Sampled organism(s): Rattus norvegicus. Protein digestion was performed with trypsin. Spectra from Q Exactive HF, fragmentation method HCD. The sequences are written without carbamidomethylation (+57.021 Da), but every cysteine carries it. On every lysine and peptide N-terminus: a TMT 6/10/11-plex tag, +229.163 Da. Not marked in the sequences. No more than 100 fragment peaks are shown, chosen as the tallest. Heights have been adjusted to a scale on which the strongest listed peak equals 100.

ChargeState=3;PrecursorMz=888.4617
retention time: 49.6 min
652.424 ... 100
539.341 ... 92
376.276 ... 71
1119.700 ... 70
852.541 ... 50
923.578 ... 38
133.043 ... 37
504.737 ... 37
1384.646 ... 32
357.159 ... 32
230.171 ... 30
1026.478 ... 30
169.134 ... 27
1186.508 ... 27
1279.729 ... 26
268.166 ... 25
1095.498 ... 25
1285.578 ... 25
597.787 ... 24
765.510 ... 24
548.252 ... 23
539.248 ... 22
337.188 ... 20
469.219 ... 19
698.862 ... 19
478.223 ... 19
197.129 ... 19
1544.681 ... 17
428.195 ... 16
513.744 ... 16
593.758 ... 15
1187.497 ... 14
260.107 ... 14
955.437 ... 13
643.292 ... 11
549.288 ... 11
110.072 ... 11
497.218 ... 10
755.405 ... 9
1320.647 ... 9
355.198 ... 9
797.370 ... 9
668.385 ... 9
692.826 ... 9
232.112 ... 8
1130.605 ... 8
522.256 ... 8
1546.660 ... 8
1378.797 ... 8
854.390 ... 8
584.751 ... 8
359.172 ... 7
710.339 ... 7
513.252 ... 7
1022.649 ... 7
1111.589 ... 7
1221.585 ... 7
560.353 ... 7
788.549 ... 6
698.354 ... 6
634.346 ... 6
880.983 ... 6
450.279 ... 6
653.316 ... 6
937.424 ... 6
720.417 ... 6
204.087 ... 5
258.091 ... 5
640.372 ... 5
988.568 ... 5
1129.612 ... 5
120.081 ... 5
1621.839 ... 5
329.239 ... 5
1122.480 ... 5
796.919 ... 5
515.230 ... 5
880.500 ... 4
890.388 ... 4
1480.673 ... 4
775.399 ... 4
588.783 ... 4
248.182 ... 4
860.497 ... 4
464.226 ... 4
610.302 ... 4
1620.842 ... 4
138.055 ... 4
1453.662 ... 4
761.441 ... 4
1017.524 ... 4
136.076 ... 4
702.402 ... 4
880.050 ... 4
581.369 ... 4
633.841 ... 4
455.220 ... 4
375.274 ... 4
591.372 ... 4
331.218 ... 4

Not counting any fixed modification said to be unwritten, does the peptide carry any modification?
Yes: oxidation on M2.

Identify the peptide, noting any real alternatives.
EM(ox)FGSGTACVVCPVASILYK
Confidence: 99%

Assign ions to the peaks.
120.081 → immonium F
133.043 → immonium C(cam)
136.076 → immonium Y
169.134 → internal PV-28
197.129 → internal PV
230.171 → cleaved tag
232.112 → internal CV-28
258.091 → internal CP
260.107 → internal CV
268.166 → internal PVA
331.218 → a1
355.198 → internal PVAS
357.159 → internal VCP
359.172 → internal CVV
376.276 → y1
428.195 → internal CPVA
539.341 → y2
560.353 → y8^2+
581.369 → internal PVASIL
640.372 → y9^2+
652.424 → y3
653.316 → b3
710.339 → b4
765.510 → y4
797.370 → b5
852.541 → y5
854.390 → b6
923.578 → y6
937.424 → b7-18
955.437 → b7
1022.649 → y7
1026.478 → b8
1119.700 → y8
1186.508 → b9
1221.585 → b10-64
1279.729 → y9
1285.578 → b10
1320.647 → b11-64
1378.797 → y10
1384.646 → b11
1480.673 → b12-64
1544.681 → b12

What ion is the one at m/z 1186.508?
The peak at m/z 1186.508 is b9: the first 9 residues (EMFGSGTAC), charge 1+.